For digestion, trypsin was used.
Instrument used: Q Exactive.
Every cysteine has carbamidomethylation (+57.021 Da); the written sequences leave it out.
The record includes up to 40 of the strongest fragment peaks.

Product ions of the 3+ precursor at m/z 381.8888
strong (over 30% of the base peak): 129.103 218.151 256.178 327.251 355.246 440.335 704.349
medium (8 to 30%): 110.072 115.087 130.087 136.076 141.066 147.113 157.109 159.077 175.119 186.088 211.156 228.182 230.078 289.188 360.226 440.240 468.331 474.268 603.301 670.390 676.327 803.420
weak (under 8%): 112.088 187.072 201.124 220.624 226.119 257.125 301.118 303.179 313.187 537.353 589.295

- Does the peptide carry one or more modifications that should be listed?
  Negative.

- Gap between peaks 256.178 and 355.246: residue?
  They sit 99.068 apart, and that matches valine (V) (residue mass 99.068).

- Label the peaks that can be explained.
  355.246 [b3], 327.251 [a3], 129.103 [y1-H2O], 256.178 [b2], 218.151 [y2], 440.335 [a4], 147.113 [y1], 468.331 [b4], 228.182 [a2], 130.087 [y1-NH3], 289.188 [y3], 670.390 [b6], 360.226 [y4], 676.327 [y7], 474.268 [y5], 230.078 [internal DN], 186.088 [internal NA], 589.295 [y6], 537.353 [b5-H2O], 112.088 [imm. R-NH3], 257.125 [internal NAA], 201.124 [y2-NH3]

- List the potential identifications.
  {"RVVLSDNAAAK": "confident"}
Looks chimeric with: ADGVVTYHQR (3+, m/z 382.53): 175.119 [y1], 187.072 [b2], 303.179 [y2], 440.240 [y3], 603.301 [y4], 704.349 [y5], 803.420 [y6]